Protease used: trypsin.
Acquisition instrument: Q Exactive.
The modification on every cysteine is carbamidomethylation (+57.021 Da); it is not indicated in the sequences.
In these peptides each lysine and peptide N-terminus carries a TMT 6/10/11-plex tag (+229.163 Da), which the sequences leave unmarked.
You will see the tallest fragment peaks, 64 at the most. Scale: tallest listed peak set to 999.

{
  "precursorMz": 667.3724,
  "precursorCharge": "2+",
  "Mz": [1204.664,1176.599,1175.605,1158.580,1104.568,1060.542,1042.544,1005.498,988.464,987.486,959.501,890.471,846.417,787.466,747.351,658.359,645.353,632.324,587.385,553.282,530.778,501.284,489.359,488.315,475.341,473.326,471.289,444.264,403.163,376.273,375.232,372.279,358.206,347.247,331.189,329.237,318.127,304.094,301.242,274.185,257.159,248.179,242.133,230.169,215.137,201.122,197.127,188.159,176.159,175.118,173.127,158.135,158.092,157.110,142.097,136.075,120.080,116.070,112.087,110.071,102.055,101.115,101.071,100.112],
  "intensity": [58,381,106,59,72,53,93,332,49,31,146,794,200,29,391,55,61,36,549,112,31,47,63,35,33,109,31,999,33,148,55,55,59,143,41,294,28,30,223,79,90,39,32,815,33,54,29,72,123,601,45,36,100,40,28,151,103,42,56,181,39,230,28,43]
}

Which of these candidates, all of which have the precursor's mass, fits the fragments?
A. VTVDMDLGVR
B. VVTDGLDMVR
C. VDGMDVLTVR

Answer: C
The counts of b and y ions that match are 5 for A, 5 for B and 15 for C.

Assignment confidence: 0.99
Peak identities: 112.087 [immonium R-NH3]; 158.092 [y1-NH3]; 173.127 [internal TV-CO]; 175.118 [y1]; 197.127 [internal LT-H2O]; 201.122 [internal TV]; 215.137 [internal LT]; 230.169 [whole tag]; 257.159 [y2-NH3]; 274.185 [y2]; 301.242 [a1]; 304.094 [internal DGM]; 329.237 [b1]; 358.206 [y3-NH3]; 375.232 [y3]; 403.163 [internal GMDV]; 444.264 [b2]; 471.289 [y4-NH3]; 488.315 [y4]; 501.284 [b3]; 587.385 [y5]; 632.324 [b4]; 658.359 [p-H2O^2]; 747.351 [b5]; 846.417 [b6]; 890.471 [y8]; 959.501 [b7]; 987.486 [y9-H2O]; 988.464 [y9-NH3]; 1005.498 [y9]; 1042.544 [b8-H2O]; 1060.542 [b8]